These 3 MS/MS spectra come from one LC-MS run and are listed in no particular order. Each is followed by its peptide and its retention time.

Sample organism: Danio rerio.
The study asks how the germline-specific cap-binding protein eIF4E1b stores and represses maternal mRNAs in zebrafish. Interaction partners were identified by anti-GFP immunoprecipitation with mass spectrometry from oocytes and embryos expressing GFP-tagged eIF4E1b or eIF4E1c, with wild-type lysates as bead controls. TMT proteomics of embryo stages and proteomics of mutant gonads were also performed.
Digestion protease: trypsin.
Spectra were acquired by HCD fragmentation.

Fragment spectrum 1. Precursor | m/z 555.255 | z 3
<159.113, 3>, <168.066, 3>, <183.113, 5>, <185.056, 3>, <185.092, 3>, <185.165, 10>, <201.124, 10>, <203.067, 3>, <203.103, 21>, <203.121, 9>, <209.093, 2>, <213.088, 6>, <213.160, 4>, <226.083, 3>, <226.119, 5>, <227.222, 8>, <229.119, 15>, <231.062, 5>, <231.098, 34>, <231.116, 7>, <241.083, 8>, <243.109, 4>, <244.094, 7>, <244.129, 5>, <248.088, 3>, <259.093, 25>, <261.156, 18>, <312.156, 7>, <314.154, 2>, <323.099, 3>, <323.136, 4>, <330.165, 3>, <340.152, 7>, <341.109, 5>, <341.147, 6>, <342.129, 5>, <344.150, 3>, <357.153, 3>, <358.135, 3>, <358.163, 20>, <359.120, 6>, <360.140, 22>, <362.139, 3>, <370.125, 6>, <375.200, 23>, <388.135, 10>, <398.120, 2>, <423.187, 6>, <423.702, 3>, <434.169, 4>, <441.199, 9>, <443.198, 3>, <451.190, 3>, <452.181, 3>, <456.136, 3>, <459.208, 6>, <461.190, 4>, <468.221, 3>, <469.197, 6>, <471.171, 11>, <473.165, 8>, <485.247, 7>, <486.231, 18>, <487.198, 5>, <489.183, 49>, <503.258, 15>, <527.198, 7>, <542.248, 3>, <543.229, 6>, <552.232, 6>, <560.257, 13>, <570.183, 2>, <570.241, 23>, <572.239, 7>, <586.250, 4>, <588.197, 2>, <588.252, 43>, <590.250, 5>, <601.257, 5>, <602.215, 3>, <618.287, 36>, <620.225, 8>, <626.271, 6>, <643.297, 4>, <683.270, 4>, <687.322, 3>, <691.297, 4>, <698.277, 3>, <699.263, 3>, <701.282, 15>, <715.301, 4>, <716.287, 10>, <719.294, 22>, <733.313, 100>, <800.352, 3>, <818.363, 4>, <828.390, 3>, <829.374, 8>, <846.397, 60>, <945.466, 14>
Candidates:
1) TEEEVMVLDDQNNK, almost certain, 99%
Peak annotations:
int VL-CO 185.165
int EV-CO 201.124
int DD-CO 203.067
a2+ 203.103
int VM-CO 203.121
b2-H2O+ 213.088
int VL 213.160
int EV 229.119
int DD 231.062
b2+ 231.098
int VM 231.116
int EE-H2O 241.083
int QN 243.109
int DQ 244.094
y2-NH3+ 244.129
int EE 259.093
y2+ 261.156
int EEV-H2O 340.152
b3-H2O+ 342.129
int QNN 357.153
int DQN 358.135
int EEV 358.163
int DDQ 359.120
b3+ 360.140
int EEE-H2O 370.125
y3+ 375.200
int EEE 388.135
y7++ 423.702
a4+ 461.190
b4-H2O+ 471.171
int DDQN 473.165
y4-H2O+ 485.247
y4-NH3+ 486.231
b4+ 489.183
y4+ 503.258
a5+ 560.257
b5-H2O+ 570.241
b5+ 588.252
y5-NH3+ 601.257
y5+ 618.287
a6+ 691.297
b6-H2O+ 701.282
y6-H2O+ 715.301
y6-NH3+ 716.287
b6+ 719.294
y6+ 733.313
b7-H2O+ 800.352
b7+ 818.363
y7-H2O+ 828.390
y7-NH3+ 829.374
y7+ 846.397
y8+ 945.466
tR = 58.4 min

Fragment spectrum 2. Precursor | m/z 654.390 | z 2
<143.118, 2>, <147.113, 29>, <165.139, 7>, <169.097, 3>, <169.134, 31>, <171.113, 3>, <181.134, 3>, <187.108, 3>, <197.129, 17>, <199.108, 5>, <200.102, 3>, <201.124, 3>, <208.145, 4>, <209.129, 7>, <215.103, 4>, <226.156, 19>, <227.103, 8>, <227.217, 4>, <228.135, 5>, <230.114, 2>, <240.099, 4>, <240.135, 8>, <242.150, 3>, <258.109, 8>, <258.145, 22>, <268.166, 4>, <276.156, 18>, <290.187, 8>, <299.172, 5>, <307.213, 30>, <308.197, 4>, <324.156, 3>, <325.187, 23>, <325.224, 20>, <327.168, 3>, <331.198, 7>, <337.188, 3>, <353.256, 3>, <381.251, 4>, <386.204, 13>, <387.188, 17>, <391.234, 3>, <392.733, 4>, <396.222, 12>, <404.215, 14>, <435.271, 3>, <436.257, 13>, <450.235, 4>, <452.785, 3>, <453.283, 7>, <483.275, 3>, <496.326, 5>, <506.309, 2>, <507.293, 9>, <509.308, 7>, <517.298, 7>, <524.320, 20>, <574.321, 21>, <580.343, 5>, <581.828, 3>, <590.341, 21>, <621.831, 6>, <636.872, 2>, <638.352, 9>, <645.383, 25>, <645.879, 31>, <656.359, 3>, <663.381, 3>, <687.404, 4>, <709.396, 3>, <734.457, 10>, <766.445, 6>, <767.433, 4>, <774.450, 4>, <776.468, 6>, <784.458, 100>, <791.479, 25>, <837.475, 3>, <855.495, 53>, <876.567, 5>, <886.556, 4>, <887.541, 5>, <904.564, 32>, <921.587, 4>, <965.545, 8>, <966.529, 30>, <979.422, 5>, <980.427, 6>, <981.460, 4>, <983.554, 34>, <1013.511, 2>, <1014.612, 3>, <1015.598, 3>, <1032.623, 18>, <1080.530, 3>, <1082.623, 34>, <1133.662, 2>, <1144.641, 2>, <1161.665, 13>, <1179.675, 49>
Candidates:
1) KPVQAPLGLQEK, almost certain, 99%
Peak annotations:
int LG-CO 143.118
y1+ 147.113
int AP 169.097
int PV-CO 169.134
int LG 171.113
int PV 197.129
int QA 200.102
b2-H2O+ 208.145
b2-NH3+ 209.129
b2+ 226.156
int VQ 228.135
int QE-CO 230.114
int QE-H2O 240.099
int LQ 242.150
int QE 258.109
y2-H2O+ 258.145
int PLG 268.166
y2+ 276.156
int VQA 299.172
b3-H2O+ 307.213
b3-NH3+ 308.197
int PVQ 325.187
b3+ 325.224
int PLGL 381.251
y3-H2O+ 386.204
y3-NH3+ 387.188
y7++ 392.733
int PVQA 396.222
y3+ 404.215
b4-H2O+ 435.271
b4-NH3+ 436.257
b9++ 452.785
b4+ 453.283
y9-H2O++ 483.275
a5+ 496.326
b5-H2O+ 506.309
b5-NH3+ 507.293
int PLGLQ 509.308
y4+ 517.298
b5+ 524.320
y5+ 574.321
y11-NH3++ 581.828
y11++ 590.341
int PLGLQE 638.352
p-H2O++ 645.383
p-NH3++ 645.879
y6+ 687.404
b7+ 734.457
y7-H2O+ 766.445
y7-NH3+ 767.433
b8-NH3+ 774.450
y7+ 784.458
b8+ 791.479
y8+ 855.495
a9+ 876.567
b9-H2O+ 886.556
b9-NH3+ 887.541
b9+ 904.564
y9-H2O+ 965.545
y9-NH3+ 966.529
y9+ 983.554
b10-H2O+ 1014.612
b10-NH3+ 1015.598
b10+ 1032.623
y10+ 1082.623
a11+ 1133.662
b11-NH3+ 1144.641
b11+ 1161.665
y11+ 1179.675
tR = 34.2 min

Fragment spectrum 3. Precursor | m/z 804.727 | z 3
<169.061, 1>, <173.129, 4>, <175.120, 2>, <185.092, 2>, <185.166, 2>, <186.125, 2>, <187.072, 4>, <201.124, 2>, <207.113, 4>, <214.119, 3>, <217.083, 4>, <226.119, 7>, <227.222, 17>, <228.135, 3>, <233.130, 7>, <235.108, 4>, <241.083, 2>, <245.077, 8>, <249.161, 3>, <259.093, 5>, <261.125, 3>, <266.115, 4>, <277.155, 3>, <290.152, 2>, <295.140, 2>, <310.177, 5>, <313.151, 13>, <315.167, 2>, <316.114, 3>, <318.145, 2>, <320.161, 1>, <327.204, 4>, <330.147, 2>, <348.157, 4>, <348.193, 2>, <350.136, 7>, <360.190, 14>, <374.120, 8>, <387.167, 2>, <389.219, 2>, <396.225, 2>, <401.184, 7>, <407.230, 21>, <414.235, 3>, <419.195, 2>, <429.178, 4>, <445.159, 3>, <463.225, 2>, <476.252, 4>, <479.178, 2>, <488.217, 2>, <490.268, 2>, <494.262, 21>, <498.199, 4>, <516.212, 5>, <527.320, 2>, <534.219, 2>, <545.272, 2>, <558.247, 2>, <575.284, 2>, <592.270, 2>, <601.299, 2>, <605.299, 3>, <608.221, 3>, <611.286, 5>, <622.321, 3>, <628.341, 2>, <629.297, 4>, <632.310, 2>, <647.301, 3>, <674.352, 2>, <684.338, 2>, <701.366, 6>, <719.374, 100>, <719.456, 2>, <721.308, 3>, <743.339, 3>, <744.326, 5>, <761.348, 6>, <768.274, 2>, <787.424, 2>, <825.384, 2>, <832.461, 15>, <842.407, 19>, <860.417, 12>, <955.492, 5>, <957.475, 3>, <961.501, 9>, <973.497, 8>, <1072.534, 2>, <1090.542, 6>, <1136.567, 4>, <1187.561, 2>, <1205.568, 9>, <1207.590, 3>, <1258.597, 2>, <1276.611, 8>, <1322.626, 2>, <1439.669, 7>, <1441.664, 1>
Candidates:
1) EGPYSINVLYADEEIPQSPYK, almost certain, 99%
Peak annotations:
b2-H2O+ 169.061
int SI-CO 173.129
int SP 185.092
int NV-CO 186.125
b2+ 187.072
int SI 201.124
int YA-CO 207.113
int NV 214.119
int DE-CO 217.083
int PQ 226.119
int IN 228.135
int PY-CO 233.130
int YA 235.108
int EE-H2O 241.083
int DE 245.077
int LY-CO 249.161
int EE 259.093
int PY 261.125
b3-H2O+ 266.115
int LY 277.155
int PQS-H2O 295.140
y2+ 310.177
int PQS 313.151
int SIN 315.167
int ADE 316.114
int GPY 318.145
int INV 327.204
int PYS-H2O 330.147
int PYS 348.157
int LYA 348.193
int YAD 350.136
y6++ 360.190
int DEE 374.120
y3-H2O+ 389.219
y3+ 407.230
int SINV 414.235
b4-H2O+ 429.178
int ADEE 445.159
y4-H2O+ 476.252
int YADE 479.178
int NVLY 490.268
y4+ 494.262
b5-H2O+ 516.212
b5+ 534.219
int PYSIN 575.284
y5-NH3+ 605.299
y5+ 622.321
b6-H2O+ 629.297
b6+ 647.301
int PYSINV 674.352
y6-H2O+ 701.366
y6+ 719.374
b7-H2O+ 743.339
b7-NH3+ 744.326
b7+ 761.348
y7+ 832.461
b8-H2O+ 842.407
b8+ 860.417
b9-H2O+ 955.492
y8+ 961.501
b9+ 973.497
y9-H2O+ 1072.534
y9+ 1090.542
b10+ 1136.567
y10-H2O+ 1187.561
y10+ 1205.568
b11+ 1207.590
y11-H2O+ 1258.597
y11+ 1276.611
b12+ 1322.626
y12+ 1439.669
tR = 100.9 min